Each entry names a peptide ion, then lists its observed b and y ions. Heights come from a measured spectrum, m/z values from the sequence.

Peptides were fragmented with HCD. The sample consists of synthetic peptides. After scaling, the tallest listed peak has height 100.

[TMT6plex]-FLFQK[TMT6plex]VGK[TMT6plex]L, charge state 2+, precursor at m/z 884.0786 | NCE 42
(377.239, 100) "b1+"
(489.360, 12) "y2+"
(490.323, 59) "b2+"
(501.857, 3) "y5++"
(546.381, 39) "y3+"
(561.857, 7) "b5++"
(565.887, 3) "y6++"
(611.392, 2) "b6++"
(637.391, 33) "b3+"
(639.421, 7) "y7++"
(639.902, 3) "b7++"
(645.450, 26) "y4+"
(695.963, 4) "y8++"
(765.450, 27) "b4+"
(818.531, 4) "b8++"
(1002.708, 9) "y5+"
(1122.708, 24) "b5+"
(1130.766, 8) "y6+"
(1221.776, 7) "b6+"
(1277.835, 11) "y7+"
(1278.797, 8) "b7+"
(1390.919, 4) "y8+"

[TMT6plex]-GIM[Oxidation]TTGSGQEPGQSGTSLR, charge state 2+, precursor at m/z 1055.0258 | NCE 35
(175.119, 20) "y1+"
(287.192, 28) "b1+"
(288.203, 6) "y2+"
(375.235, 7) "y3+"
(400.276, 35) "b2+"
(476.283, 3) "y4+"
(533.304, 10) "y5+"
(547.311, 8) "b3+"
(620.336, 11) "y6+"
(648.359, 4) "b4+"
(748.395, 3) "y7+"
(749.406, 6) "b5+"
(805.416, 5) "y8+"
(806.428, 4) "b6+"
(893.460, 4) "b7+"
(902.469, 100) "y9+"
(950.481, 2) "b8+"
(1031.512, 12) "y10+"
(1078.540, 7) "b9+"
(1159.570, 4) "y11+"
(1207.583, 17) "b10+"
(1216.592, 17) "y12+"
(1303.624, 9) "y13+"
(1360.645, 31) "y14+"
(1361.657, 13) "b12+"
(1461.693, 29) "y15+"
(1489.715, 2) "b13+"
(1562.740, 18) "y16+"
(1709.776, 2) "y17+"

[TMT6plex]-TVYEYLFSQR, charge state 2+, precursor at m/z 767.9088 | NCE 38
(175.119, 77) "y1+"
(303.178, 11) "y2+"
(331.218, 71) "b1+"
(390.210, 14) "y3+"
(430.286, 54) "b2+"
(537.278, 17) "y4+"
(593.350, 34) "b3+"
(650.362, 11) "y5+"
(722.392, 89) "b4+"
(813.425, 49) "y6+"
(885.456, 100) "b5+"
(942.468, 20) "y7+"
(998.540, 57) "b6+"
(1105.531, 43) "y8+"
(1145.608, 14) "b7+"
(1204.600, 34) "y9+"
(1232.640, 6) "b8+"

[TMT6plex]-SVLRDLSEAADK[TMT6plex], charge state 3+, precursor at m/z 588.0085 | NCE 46
(317.202, 29) "b1+"
(343.232, 12) "b4++"
(376.276, 100) "y1+"
(400.745, 37) "b5++"
(416.271, 53) "b2+"
(457.287, 1) "b6++"
(491.303, 33) "y2+"
(500.803, 6) "b7++"
(529.355, 37) "b3+"
(562.340, 31) "y3+"
(565.324, 24) "b8++"
(600.843, 8) "b9++"
(617.335, 2) "y9++"
(633.377, 30) "y4+"
(636.361, 5) "b10++"
(693.875, 19) "b11++"
(762.419, 10) "y5+"
(800.483, 6) "b5+"
(849.452, 10) "y6+"
(962.536, 3) "y7+"
(1000.599, 2) "b7+"
(1077.562, 4) "y8+"
(1129.641, 6) "b8+"
(1200.679, 2) "b9+"
(1386.743, 2) "b11+"

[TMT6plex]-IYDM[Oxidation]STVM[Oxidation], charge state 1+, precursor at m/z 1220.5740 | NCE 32
(166.053, 3) "y1+"
(265.122, 2) "y2+"
(343.254, 35) "b1+"
(506.318, 24) "b2+"
(621.345, 100) "b3+"
(768.380, 10) "b4+"
(855.412, 10) "b5+"
(956.460, 22) "b6+"
(1055.528, 14) "b7+"

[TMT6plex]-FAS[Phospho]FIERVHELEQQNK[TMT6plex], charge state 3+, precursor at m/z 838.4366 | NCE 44
(376.276, 100) "y1+"
(377.239, 77) "b1+"
(448.276, 37) "b2+"
(490.319, 55) "y2+"
(618.377, 34) "y3+"
(746.436, 29) "y4+"
(755.420, 10) "y10++"
(819.942, 5) "y11++"
(875.478, 25) "y5+"
(876.484, 16) "y12++"
(950.018, 5) "y13++"
(988.562, 24) "y6+"
(1117.605, 14) "y7+"
(1254.664, 13) "y8+"

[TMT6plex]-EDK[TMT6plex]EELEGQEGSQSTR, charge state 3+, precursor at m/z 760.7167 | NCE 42
(175.119, 70) "y1+"
(276.167, 16) "y2+"
(359.213, 33) "b1+"
(363.199, 16) "y3+"
(416.252, 9) "b3++"
(474.240, 100) "b2+"
(480.774, 35) "b4++"
(491.257, 21) "y4+"
(545.295, 96) "b5++"
(578.289, 11) "y5+"
(601.837, 35) "b6++"
(635.311, 71) "y6+"
(666.358, 43) "b7++"
(694.869, 29) "b8++"
(758.898, 24) "b9++"
(764.353, 22) "y7+"
(823.420, 11) "b10++"
(831.498, 3) "b3+"
(851.930, 10) "b11++"
(892.412, 9) "y8+"
(895.446, 8) "b12++"
(903.955, 18) "y14++"
(949.433, 59) "y9+"
(959.476, 2) "b13++"
(960.540, 6) "b4+"
(961.469, 5) "y15++"
(1053.516, 16) "b15++"
(1078.476, 22) "y10+"
(1089.583, 8) "b5+"
(1191.560, 20) "y11+"
(1202.667, 3) "b6+"
(1320.603, 12) "y12+"
(1331.709, 5) "b7+"
(1449.645, 6) "y13+"

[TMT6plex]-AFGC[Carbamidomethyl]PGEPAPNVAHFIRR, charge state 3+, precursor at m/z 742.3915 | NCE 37
(175.119, 62) "y1+"
(301.207, 28) "b1+"
(331.220, 3) "y2+"
(364.719, 5) "y5++"
(400.238, 4) "y6++"
(448.276, 19) "b2+"
(449.772, 5) "y7++"
(505.297, 22) "b3+"
(555.320, 37) "y9++"
(590.839, 4) "y10++"
(591.373, 9) "y4+"
(639.365, 55) "y11++"
(665.328, 100) "b4+"
(703.886, 2) "y12++"
(728.431, 10) "y5+"
(732.397, 2) "y13++"
(762.381, 3) "b5+"
(780.923, 13) "y14++"
(799.469, 9) "y6+"
(819.402, 30) "b6+"
(860.939, 2) "y15++"
(889.449, 5) "y16++"
(898.537, 2) "y7+"
(948.445, 74) "b7+"
(962.984, 7) "y17++"
(1012.580, 6) "y8+"
(1026.028, 8) "b17++"
(1045.497, 5) "b8+"
(1109.633, 16) "y9+"
(1116.535, 17) "b9+"
(1180.670, 3) "y10+"
(1277.723, 12) "y11+"

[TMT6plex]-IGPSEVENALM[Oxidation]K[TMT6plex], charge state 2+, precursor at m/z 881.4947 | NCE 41
(343.254, 100) "b1+"
(376.276, 77) "y1+"
(400.276, 54) "b2+"
(497.328, 4) "b3+"
(523.311, 6) "y2+"
(584.361, 18) "b4+"
(636.395, 4) "y3+"
(707.432, 2) "y4+"
(713.403, 72) "b5+"
(812.472, 28) "b6+"
(821.475, 3) "y5+"
(941.514, 32) "b7+"
(950.518, 2) "y6+"
(1055.557, 40) "b8+"
(1126.594, 34) "b9+"
(1239.678, 13) "b10+"
(1419.735, 1) "y11+"

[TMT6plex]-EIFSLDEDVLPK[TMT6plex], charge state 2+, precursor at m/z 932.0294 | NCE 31
(359.213, 16) "b1+"
(376.276, 4) "y1+"
(472.297, 16) "b2+"
(473.328, 100) "y2+"
(586.413, 16) "y3+"
(619.365, 14) "b3+"
(685.481, 16) "y4+"
(706.397, 8) "b4+"
(800.508, 5) "y5+"
(819.481, 7) "b5+"
(929.551, 11) "y6+"
(934.508, 16) "b6+"
(1044.578, 6) "y7+"
(1063.551, 4) "b7+"
(1157.661, 3) "y8+"
(1178.578, 18) "b8+"
(1244.694, 5) "y9+"
(1277.646, 10) "b9+"
(1390.730, 14) "b10+"
(1391.762, 10) "y10+"
(1504.846, 2) "y11+"

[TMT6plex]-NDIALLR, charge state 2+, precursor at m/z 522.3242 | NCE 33
(175.119, 100) "y1+"
(288.203, 5) "y2+"
(344.213, 8) "b1+"
(401.287, 2) "y3+"
(459.240, 53) "b2+"
(472.324, 5) "y4+"
(572.324, 12) "b3+"
(585.408, 35) "y5+"
(643.361, 30) "b4+"
(700.435, 4) "y6+"
(756.445, 33) "b5+"
(869.529, 12) "b6+"

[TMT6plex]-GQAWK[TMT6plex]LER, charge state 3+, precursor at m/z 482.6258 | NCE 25
(175.119, 100) "y1+"
(287.192, 3) "b1+"
(304.162, 4) "y2+"
(387.755, 3) "y4++"
(415.250, 11) "b2+"
(417.246, 5) "y3+"
(480.795, 5) "y5++"
(486.287, 18) "b3+"

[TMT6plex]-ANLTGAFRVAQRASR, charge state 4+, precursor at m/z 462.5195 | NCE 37
(175.119, 15) "y1+"
(245.148, 2) "y4++"
(262.151, 3) "y2+"
(301.207, 14) "b1+"
(333.188, 12) "y3+"
(344.696, 4) "y6++"
(364.212, 3) "y9+++"
(387.892, 1) "y10+++"
(394.230, 12) "y7++"
(406.899, 4) "y11+++"
(415.250, 100) "b2+"
(440.581, 4) "y12+++"
(478.276, 4) "y13+++"
(505.630, 5) "b12+++"
(516.290, 15) "y14+++"
(528.334, 42) "b3+"
(530.809, 3) "b8++"
(545.815, 2) "y9++"
(558.320, 8) "b14+++"
(581.334, 2) "y10++"
(609.844, 13) "y11++"
(615.861, 2) "b10++"
(629.382, 5) "b4+"
(660.368, 16) "y12++"
(679.891, 2) "b11++"
(686.403, 8) "b5+"
(716.910, 5) "y13++"
(757.441, 4) "b6+"
(773.932, 6) "y14++"

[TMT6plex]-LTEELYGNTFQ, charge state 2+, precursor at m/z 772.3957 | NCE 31
(147.076, 41) "y1+"
(294.145, 31) "y2+"
(343.254, 6) "b1+"
(395.193, 2) "y3+"
(444.302, 3) "b2+"
(573.345, 11) "b3+"
(702.387, 53) "b4+"
(815.471, 100) "b5+"
(978.535, 68) "b6+"
(1035.556, 44) "b7+"
(1149.599, 41) "b8+"
(1250.647, 26) "b9+"
(1397.715, 5) "b10+"